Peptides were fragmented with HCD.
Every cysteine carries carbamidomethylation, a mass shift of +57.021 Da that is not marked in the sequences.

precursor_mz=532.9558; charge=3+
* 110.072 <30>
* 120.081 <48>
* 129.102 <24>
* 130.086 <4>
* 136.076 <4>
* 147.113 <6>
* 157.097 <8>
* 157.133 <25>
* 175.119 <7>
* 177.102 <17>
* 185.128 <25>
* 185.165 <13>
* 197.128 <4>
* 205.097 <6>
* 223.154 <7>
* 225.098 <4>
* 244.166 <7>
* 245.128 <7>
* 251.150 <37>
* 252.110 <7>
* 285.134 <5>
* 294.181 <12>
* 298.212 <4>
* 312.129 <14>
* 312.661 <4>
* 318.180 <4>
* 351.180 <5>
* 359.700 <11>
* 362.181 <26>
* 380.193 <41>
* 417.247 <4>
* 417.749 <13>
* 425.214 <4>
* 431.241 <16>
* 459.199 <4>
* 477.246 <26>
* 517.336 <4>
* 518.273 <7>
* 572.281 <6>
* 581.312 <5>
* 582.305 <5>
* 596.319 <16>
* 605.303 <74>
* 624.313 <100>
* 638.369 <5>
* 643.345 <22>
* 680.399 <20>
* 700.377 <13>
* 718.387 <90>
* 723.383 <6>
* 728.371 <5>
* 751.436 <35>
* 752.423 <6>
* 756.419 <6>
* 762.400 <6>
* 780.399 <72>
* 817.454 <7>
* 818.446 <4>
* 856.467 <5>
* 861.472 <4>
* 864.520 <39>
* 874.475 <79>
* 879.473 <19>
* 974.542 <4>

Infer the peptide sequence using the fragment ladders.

Precursor (3+) at m/z 532.9558: neutral mass 1595.846 Da.

y series, reading in from the C-terminus, initial value water plus a proton (19.018):
y1 147.113: +128.095 = K
y2 294.181: +147.068 = F
y3 431.241: +137.060 = H
y4 518.273: +87.032 = S
y5 605.303: +87.030 = S
y6 718.387: +113.084 = L/I
y7 817.454: +99.067 = V
y8 874.475: +57.021 = G
Remainder from the last y ion to MH+: 722.38 = a gap, not read here

b fragments, read from the N-terminus, starting with one proton (1.007):
b2 251.150: +250.143 = a gap consistent with H + L/I
b3 380.193: +129.043 = E
b4 477.246: +97.053 = P
b5 624.313: +147.067 = F
b6 723.383: +99.070 = V
b7 780.399: +57.016 = G
b8 879.473: +99.074 = V

Partial sequence: [gap 250.143]EPFVGVLSSHFK. Leu and Ile weigh the same, so both are written L.

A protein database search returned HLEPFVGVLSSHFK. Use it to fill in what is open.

HL accounts for the 250.143 gap (calc. 250.143).
The peptide's calculated mass is 1595.846 Da.

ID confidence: 0.99
Identified fragments:
  110.072 immonium H
  120.081 immonium F
  129.102 y1-H2O
  130.086 y1-NH3
  147.113 y1
  157.097 internal-VG
  223.154 a2
  225.098 internal-SH
  245.128 internal-PF
  251.150 b2
  285.134 internal-HF
  294.181 y2
  312.129 internal-SSH
  312.661 b5++
  351.180 y6-NH3++
  359.700 y6++
  362.181 b3-H2O
  380.193 b3
  425.214 internal-LSSH
  431.241 y3
  459.199 internal-SSHF
  477.246 b4
  518.273 y4
  596.319 a5
  605.303 y5
  624.313 b5
  643.345 b12-H2O++
  700.377 y6-H2O
  718.387 y6
  723.383 b6
  762.400 b7-H2O
  780.399 b7
  817.454 y7
  856.467 y8-H2O
  861.472 b8-H2O
  874.475 y8
  879.473 b8
  974.542 b9-H2O